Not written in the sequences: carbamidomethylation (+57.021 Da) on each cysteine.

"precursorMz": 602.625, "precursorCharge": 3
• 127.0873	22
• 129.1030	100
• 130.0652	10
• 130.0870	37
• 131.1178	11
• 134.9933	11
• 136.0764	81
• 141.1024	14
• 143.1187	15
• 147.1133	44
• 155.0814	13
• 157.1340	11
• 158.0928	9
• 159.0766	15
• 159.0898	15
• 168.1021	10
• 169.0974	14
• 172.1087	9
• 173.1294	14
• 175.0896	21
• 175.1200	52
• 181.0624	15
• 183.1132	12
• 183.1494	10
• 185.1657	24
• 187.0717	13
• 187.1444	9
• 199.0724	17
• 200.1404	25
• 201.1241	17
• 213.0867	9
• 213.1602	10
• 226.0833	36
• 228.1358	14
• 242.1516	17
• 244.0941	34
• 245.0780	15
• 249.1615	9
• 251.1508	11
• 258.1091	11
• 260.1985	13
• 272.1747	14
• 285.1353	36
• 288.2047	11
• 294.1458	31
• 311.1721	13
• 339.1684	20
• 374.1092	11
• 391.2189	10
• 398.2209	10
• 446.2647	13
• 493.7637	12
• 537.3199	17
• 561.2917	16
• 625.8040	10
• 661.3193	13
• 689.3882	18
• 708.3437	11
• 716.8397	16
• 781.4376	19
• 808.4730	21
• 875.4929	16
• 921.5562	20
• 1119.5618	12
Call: ENLQAMDESVKDAS[Formyl]LK (confidence 85%); or other (confidence 15%)
PTMs: formylation on S14
Molecular formula: C74H124N20O30S
Calculated mass: 1804.8513 Da
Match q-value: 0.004
Neutral mass: 1804.853 Da
Order taken from the database: E1-N2, L3-Q4, D7-E8, S9-V10, A13-S14
Labelled peaks: 147.1133 (y1 +K), 260.1985 (y2 +L), 446.2647 (y4 +AS[Formyl]), 561.2917 (y5 +D), 689.3882 (y6 +K), 875.4929 (y8 +SV), 1119.5618 (y10 +DE), 625.8040 (y11^2+ +M), 661.3193 (y12^2+ +A), 244.0941 (b2 +EN), 129.1030 (y1-18), 130.0870 (y1-17), 493.7637 (y9-18^2+), 716.8397 (y13-17^2+), 226.0833 (b2-18), 339.1684 (b3-18)

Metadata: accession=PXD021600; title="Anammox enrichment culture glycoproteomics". Species listed for the study: Candidatus Kuenenia stuttgartensis and Candidatus Brocadia sapporoensis. Experimental condition: material: enrichment culture biomass. The peptides come from proteins digested with trypsin. Data were collected with HCD fragmentation on Q Exactive.